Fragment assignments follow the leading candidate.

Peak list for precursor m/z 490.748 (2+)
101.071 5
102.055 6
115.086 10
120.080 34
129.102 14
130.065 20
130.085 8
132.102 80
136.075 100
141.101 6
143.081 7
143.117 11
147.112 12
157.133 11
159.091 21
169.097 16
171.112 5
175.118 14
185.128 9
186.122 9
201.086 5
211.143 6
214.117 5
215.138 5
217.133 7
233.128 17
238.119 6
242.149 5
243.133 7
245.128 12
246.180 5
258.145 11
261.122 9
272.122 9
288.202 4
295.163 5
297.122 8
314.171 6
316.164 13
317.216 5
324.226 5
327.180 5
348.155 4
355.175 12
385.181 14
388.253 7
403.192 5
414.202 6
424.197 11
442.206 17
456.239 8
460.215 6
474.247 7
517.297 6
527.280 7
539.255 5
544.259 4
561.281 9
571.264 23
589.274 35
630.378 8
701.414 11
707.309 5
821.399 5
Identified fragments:
- 132.102: y1 +L
- 295.163: y2 +Y
- 245.128: b2 +FP
- 316.164: b3 +A
- 589.274: b5 +WS
- 571.264: b5-H2O
- 217.133: a2
- 561.281: a5
- 141.101: int. PA-CO
- 169.097: int. PA
- 233.128: int. PY-CO
- 261.122: int. PY
- 348.155: int. SPY
- 355.175: int. PAW
- 442.206: int. PAWS
- 120.080: immonium F
- 136.075: immonium Y
- 159.091: immonium W
ID: FPAWSPYL (high, 98%)
PTMs: none | Elemental formula: C51H65N9O11 | Matched intensity: 54% | Cleavages seen: 5 of 7 | Order not fixed by the main ion series: F1-P2, W4-S5

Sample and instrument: Proteins were proteolysed with trypsin. MS/MS on Q Exactive HF, fragmentation by HCD.